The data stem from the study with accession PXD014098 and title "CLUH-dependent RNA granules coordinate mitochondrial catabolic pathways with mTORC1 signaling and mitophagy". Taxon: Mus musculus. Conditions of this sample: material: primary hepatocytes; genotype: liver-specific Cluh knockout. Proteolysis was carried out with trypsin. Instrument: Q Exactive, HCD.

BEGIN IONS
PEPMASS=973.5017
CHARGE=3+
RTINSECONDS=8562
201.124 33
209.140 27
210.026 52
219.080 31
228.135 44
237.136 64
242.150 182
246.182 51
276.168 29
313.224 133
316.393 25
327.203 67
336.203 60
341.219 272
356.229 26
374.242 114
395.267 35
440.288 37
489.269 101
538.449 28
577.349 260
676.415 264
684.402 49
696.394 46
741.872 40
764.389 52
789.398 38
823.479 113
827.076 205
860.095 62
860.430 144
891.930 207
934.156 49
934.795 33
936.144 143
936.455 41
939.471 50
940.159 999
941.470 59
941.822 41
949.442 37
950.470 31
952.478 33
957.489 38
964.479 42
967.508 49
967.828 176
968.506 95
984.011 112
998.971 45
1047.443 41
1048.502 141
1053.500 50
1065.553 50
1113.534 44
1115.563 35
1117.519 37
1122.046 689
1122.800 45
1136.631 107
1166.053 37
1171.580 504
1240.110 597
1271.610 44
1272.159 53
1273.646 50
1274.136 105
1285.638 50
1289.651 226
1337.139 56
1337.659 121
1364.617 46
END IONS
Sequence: LGAVVHVFVVDC[+57.0215]SNRAEIYNSVDQVK
Confidence: near certain, 99%
Modified residues: carbamidomethylation on C12; Calculated mass: 2917.4756 Da; Precursor mass error: +2.6 ppm; Cleavages seen: 15 of 25; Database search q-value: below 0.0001; Species: Mus musculus; Measured neutral mass: 2917.483 Da
Fragment assignments:
y19(2+)	1122.046
y21(2+)	1240.110
y20(2+)	1171.580
b4	341.219
b7	676.415
b6	577.349
y22(2+)	1289.651
y15(2+)	891.930
b3	242.150
p-17(3+)	967.828
y18(2+)	1048.502
a4	313.224
y3	374.242
b8	823.479
b18(2+)	984.011
b11	1136.631
y4	489.269
int GAVV	327.203
int VH	237.136
int VVH	336.203
b24(2+)	1337.139
y2	246.182
y9	1065.553
p-18(3+)	967.508
y17(2+)	998.971
y19-17(2+)	1113.534
int QV	228.135
y7	789.398
b5	440.288
y16(2+)	949.442
y8	952.478
int VH-28	209.140
y3-18	356.229